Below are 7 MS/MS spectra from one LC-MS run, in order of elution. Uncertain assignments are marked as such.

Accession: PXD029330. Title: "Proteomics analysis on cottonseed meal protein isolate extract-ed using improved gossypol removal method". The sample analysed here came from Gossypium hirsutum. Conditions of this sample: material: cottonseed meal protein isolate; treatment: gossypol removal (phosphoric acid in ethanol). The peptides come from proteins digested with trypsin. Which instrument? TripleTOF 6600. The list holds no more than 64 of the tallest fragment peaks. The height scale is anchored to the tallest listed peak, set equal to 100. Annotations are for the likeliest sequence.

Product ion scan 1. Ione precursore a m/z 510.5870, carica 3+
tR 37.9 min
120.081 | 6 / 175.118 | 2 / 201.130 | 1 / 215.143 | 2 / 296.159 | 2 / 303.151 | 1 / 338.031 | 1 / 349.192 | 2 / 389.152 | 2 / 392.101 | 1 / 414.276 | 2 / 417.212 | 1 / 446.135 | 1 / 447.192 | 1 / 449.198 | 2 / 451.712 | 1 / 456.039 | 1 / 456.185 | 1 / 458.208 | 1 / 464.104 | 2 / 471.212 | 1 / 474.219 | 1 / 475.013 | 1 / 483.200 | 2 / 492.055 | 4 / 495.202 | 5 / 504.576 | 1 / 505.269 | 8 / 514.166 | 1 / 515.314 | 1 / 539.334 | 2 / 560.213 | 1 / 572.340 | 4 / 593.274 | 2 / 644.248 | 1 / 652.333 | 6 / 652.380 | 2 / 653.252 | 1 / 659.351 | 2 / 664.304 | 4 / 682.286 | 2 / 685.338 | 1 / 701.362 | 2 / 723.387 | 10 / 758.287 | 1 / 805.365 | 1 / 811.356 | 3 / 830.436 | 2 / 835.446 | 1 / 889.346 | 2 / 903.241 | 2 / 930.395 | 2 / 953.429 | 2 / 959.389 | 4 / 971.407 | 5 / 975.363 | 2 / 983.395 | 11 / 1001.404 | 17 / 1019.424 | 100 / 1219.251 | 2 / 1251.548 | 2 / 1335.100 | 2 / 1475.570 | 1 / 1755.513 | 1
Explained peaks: 414.276: y4; 515.314: y5 +T; 572.340: y6 +G; 682.286: b6; 830.436: y8-H2O; 811.356: b7-H2O; 504.576: prec-H2O^3+; 120.081: imm F
Putative IDs:
1) EAC[Carbamidomethyl]HIAFEGTGPIK	more likely than not

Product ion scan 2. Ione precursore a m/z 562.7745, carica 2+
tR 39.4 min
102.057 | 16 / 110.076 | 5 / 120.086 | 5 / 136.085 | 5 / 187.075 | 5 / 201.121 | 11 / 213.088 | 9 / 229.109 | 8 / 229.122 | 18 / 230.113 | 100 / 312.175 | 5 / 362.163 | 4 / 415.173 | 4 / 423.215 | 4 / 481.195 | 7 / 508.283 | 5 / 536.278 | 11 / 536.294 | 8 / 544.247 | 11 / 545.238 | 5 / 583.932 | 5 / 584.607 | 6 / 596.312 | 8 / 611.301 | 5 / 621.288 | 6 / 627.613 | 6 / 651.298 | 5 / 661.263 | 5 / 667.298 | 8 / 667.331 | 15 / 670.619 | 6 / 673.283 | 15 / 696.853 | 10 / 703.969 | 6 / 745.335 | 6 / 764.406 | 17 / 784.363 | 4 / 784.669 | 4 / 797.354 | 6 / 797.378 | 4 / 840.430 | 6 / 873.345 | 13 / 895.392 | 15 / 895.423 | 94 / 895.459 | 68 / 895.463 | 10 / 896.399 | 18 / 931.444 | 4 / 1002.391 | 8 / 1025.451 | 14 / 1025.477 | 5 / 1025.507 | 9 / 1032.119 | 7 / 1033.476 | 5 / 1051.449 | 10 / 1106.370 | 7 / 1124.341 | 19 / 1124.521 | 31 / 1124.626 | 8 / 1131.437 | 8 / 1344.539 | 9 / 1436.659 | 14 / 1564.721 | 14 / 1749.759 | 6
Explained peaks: 230.113: y2 +PN; 611.301: y5 +HLM; 797.354: y7 +DA; 1025.477: y9 +EV; 229.122: b2 +VE; 651.298: b6; 764.406: b7 +L; 895.423: b8 +M; 213.088: y2-NH3; 201.121: a2
Putative IDs:
1) VEVDAHLMPN	highly likely
Modified residues: none
Calculated monoisotopic mass: 1123.5332 Da
Error: +1.1 ppm
Residues the ladder does not order: D4-A5, P9-N10

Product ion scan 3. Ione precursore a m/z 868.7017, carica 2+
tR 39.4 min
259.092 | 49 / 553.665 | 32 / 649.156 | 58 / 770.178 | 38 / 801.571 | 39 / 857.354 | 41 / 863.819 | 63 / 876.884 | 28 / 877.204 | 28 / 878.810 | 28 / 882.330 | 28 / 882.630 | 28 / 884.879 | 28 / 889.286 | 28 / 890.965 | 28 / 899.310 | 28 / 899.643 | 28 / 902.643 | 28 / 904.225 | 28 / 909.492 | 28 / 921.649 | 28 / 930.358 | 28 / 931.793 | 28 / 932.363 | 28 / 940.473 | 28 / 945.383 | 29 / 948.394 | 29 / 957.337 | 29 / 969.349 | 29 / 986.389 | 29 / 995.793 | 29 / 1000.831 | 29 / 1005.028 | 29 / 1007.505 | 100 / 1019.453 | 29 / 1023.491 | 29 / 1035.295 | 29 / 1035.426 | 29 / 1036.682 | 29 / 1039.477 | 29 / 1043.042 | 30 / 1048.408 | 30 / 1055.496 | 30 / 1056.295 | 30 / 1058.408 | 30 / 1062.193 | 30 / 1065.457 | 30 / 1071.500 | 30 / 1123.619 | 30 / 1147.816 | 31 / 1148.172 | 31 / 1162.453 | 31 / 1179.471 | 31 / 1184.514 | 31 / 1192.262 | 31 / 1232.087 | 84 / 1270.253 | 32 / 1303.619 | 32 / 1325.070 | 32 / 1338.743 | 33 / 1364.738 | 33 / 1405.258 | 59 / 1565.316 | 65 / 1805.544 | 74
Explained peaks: -
Putative IDs: unassigned

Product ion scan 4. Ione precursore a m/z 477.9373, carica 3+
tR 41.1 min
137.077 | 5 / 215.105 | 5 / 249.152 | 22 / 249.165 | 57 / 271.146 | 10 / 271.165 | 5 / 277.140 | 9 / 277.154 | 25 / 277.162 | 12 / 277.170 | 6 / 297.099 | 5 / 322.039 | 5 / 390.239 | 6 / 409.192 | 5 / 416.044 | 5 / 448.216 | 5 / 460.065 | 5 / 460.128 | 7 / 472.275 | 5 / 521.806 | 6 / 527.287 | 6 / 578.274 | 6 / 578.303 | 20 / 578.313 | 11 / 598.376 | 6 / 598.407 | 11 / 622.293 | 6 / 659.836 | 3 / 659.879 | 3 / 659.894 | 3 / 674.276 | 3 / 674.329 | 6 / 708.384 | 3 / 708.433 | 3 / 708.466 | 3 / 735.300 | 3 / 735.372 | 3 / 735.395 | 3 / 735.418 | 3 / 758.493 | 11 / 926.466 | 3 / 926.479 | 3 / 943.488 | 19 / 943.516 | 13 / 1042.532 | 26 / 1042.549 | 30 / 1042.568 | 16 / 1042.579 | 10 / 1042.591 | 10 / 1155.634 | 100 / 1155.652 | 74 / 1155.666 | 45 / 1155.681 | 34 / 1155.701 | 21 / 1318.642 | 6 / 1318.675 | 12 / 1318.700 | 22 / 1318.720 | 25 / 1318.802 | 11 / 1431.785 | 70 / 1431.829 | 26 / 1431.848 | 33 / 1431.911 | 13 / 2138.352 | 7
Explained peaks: 448.216: y4; 943.488: y8; 1042.568: y9 +V; 1155.652: y10 +I; 1318.720: y11 +Y; 277.154: b2 +LY; 390.239: b3 +I; 758.493: b6 +VLR; 926.466: y8-NH3
Putative IDs:
1) LYIVLRPESGER	more likely than not

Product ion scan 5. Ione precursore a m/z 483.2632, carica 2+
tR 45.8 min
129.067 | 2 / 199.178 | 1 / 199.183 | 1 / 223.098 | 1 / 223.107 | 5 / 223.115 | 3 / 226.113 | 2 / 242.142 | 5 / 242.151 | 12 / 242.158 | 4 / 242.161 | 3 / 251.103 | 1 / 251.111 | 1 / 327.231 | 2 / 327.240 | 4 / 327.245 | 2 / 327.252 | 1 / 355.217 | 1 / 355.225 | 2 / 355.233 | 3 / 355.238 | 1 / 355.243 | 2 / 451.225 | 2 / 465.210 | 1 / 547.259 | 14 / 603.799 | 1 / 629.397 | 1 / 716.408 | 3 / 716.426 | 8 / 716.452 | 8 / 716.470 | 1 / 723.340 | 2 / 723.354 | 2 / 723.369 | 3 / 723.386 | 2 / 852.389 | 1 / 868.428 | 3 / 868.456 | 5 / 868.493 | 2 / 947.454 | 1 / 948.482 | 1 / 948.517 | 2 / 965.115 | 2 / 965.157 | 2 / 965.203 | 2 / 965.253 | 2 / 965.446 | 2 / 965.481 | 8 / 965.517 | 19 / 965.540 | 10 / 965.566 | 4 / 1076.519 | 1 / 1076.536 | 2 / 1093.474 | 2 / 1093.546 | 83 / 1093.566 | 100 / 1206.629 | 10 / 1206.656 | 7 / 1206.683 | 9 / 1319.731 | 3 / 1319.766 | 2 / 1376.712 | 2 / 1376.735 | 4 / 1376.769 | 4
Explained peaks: -
Putative IDs: unidentified

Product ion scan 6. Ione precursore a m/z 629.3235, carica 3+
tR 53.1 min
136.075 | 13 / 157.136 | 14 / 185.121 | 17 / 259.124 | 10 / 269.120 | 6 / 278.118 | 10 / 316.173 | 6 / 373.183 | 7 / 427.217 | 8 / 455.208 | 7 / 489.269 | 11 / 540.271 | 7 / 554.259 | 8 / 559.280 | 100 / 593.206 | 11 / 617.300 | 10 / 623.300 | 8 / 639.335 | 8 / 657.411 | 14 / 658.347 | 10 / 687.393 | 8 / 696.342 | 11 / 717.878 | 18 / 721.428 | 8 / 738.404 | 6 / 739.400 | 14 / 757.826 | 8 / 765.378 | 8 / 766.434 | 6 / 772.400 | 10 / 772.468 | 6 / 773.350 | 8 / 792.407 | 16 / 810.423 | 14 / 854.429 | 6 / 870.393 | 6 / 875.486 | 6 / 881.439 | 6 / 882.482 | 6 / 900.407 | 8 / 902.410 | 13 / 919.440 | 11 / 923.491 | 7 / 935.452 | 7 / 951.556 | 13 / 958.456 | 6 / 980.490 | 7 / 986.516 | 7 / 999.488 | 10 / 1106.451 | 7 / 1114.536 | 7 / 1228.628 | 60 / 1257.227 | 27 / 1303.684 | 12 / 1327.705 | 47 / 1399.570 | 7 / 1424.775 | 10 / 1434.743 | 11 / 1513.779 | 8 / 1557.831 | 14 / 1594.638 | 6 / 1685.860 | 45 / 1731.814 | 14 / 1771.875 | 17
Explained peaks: 559.280: y5; 658.347: y6 +V; 935.452: y8 +YN; 1228.628: b10; 1327.705: b11 +V; 136.075: imm Y
Putative IDs:
1) KLSPPLEWYNVPEGTR	about even

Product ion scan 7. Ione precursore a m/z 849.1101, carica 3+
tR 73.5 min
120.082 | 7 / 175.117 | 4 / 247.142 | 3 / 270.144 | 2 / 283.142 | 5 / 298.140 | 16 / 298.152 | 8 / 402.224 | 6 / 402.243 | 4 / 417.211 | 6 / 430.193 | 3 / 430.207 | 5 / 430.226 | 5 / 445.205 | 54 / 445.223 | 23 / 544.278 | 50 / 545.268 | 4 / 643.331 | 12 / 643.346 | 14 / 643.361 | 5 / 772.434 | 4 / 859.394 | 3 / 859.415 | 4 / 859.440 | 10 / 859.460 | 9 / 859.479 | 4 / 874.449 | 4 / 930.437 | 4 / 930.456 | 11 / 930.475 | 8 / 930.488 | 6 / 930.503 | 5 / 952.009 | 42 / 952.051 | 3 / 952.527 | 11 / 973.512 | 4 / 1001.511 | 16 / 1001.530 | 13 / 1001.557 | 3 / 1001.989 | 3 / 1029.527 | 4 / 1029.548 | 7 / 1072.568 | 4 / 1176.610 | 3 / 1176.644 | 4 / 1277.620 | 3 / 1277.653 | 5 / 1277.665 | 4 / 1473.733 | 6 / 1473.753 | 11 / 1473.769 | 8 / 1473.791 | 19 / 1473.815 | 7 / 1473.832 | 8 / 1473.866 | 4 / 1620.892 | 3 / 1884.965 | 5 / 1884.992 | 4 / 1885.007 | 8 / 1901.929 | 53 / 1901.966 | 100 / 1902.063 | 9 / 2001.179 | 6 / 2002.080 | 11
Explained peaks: -
Putative IDs: no confident match